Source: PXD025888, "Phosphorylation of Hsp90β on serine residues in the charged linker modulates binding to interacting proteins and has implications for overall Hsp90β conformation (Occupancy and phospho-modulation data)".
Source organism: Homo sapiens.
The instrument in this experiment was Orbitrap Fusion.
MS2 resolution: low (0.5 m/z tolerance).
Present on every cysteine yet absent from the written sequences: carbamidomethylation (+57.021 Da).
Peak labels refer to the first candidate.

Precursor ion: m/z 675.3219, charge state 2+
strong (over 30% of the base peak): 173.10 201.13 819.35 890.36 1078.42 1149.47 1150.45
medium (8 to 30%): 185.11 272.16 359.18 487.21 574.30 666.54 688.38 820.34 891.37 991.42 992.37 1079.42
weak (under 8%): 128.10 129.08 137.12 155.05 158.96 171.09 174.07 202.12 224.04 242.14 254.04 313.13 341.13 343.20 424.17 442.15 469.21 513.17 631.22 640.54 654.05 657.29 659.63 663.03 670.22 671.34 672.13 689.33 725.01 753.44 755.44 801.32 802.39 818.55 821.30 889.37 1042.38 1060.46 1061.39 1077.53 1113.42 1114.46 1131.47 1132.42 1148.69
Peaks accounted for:
* 185.11 = y1+ +R(+10)
* 487.21 = y4+ +QSS
* 574.30 = y5+ +S
* 688.38 = y6+ +N
* 819.35 = y7+ +M
* 890.36 = y8+ +A
* 1078.42 = y10+ +ST
* 1149.47 = y11+ +A
* 201.13 = b2+ +TV
* 469.21 = y4-H2O+
* 670.22 = y6-H2O+
* 671.34 = y6-NH3+
* 801.32 = y7-H2O+
* 802.39 = y7-NH3+
* 1131.47 = y11-H2O+
* 442.15 = b5-H2O+
* 513.17 = b6-H2O+
* 173.10 = a2+
* 272.16 = y2+ or b3+
* 359.18 = y3+ or b4+
* 991.42 = y9+ or b10+
* 666.54 = parent-H2O++
* 689.33 = y6+ iso1
* 820.34 = y7+ iso1
* 891.37 = y8+ iso1
* 1079.42 = y10+ iso1
* 1150.45 = y11+ iso1
Rank 1: TVASTAMNSQSSR(+10) [high]
Modified residues: a heavy SILAC label on R13 | Precursor error: +0.9 ppm | Backbone bonds with an ion: 8 of 12 | Precursor neutral mass: 1348.629 Da